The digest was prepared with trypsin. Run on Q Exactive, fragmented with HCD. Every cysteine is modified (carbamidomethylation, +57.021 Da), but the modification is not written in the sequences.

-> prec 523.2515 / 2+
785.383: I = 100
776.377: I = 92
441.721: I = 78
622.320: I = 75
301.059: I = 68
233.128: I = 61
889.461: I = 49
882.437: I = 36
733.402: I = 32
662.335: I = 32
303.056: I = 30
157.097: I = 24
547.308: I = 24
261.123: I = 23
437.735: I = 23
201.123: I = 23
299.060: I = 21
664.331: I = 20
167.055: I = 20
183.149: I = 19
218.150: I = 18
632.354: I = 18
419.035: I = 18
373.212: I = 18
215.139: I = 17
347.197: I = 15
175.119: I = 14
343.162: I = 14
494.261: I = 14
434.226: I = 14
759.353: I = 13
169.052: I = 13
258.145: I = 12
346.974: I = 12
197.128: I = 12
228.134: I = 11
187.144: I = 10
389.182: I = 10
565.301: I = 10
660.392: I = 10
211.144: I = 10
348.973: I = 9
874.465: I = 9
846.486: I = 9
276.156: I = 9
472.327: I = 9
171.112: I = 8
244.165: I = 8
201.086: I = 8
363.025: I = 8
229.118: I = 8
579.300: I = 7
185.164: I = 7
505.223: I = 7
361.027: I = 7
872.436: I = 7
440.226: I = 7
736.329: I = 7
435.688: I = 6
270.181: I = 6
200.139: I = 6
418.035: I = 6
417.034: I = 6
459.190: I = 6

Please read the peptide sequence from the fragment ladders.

A neutral mass of 1044.488 Da follows from the precursor at m/z 523.2515 with charge 2+.

From the C-terminus, the y series, with water plus one proton (19.018) as its origin:
y2 276.156: +257.138 = a gap that may be E + K, or R + T (this step gives no order)
y3 347.197: +71.041 = A
y4 494.261: +147.064 = F
y5 565.301: +71.040 = A
y6 622.320: +57.019 = G
y7 785.383: +163.063 = Y
y8 882.437: +97.054 = P
Final y -> MH+: 163.06 = Y

Together the steps give YPYGAFA[257.138], with each open stretch written as its mass.

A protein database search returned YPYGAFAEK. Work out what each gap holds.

257.138: EK, 257.138 by calculation
Its calculated mass is 1044.492 Da, and the precursor gives 1044.488.

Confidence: 0.99
Peak identities: 276.16 y2 | 347.20 y3 | 494.26 y4 | 565.30 y5 | 622.32 y6 | 785.38 y7 | 882.44 y8 | 441.72 y8^2 | 261.12 b2 | 258.15 y2-H2O | 233.13 a2 | 389.18 internal PYGA
Probable second peptide in the scan: GVINDLSEAK [z=2] - 157.10 b2 | 218.15 y2 | 270.18 b3 | 434.23 y4 | 547.31 y5 | 662.34 y6 | 776.38 y7 | 889.46 y8